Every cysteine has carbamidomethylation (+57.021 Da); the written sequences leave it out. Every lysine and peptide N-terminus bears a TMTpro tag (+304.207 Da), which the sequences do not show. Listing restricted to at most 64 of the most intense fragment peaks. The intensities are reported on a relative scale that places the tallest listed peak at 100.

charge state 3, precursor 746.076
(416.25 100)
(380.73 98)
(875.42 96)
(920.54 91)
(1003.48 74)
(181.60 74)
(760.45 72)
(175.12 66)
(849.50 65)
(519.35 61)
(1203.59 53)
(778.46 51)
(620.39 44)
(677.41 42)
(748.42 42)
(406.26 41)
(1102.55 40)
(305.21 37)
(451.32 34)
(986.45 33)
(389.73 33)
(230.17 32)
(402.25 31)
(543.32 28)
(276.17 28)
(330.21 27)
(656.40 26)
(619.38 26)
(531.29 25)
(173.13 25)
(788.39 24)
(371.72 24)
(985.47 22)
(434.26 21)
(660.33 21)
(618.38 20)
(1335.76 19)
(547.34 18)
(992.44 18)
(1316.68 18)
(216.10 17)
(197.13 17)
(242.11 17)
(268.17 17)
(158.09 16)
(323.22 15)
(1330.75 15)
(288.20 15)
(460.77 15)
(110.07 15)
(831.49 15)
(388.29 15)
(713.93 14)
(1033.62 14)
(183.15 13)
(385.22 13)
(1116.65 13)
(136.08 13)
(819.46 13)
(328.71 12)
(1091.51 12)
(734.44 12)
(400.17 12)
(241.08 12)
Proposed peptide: TLTGTAALTVQSQEENLR (99%)
Mods: only the fixed ones; Formula: C88[13C]7H163N25[15N]2O34; Calculated monoisotopic mass: 2235.2031 Da; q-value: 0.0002; Protein's organism: Mus musculus; Stretches of unproven order: none
Marked peaks: 158.09: y1-NH3; 175.12: y1; 216.10: QS internal; 288.20: y2; 305.21: cleaved tag; 385.22: y3-NH3; 402.25: y3; 406.26: b1; 519.35: b2; 531.29: y4; 620.39: b3; 660.33: y5; 677.41: b4; 760.45: b5-H2O; 778.46: b5; 788.39: y6; 831.49: b6-H2O; 849.50: b6; 875.42: y7; 920.54: b7; 985.47: y8-H2O; 986.45: y8-NH3; 1003.48: y8; 1033.62: b8; 1102.55: y9; 1116.65: b9-H2O; 1203.59: y10; 1316.68: y11

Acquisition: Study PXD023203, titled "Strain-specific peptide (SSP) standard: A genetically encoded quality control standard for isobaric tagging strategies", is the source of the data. Organism(s): Mus musculus. The sample: material: liver; mixed channels: liver from 8 mouse strains (129S1/SvImJ, A/J, C57BL/6J, CAST/EiJ, NOD/ShiLtJ, NZO/HlLtJ, PWK/PhJ, WSB/EiJ). Protease used: trypsin. Tandem mass spectra were obtained on Orbitrap Eclipse by means of HCD fragmentation.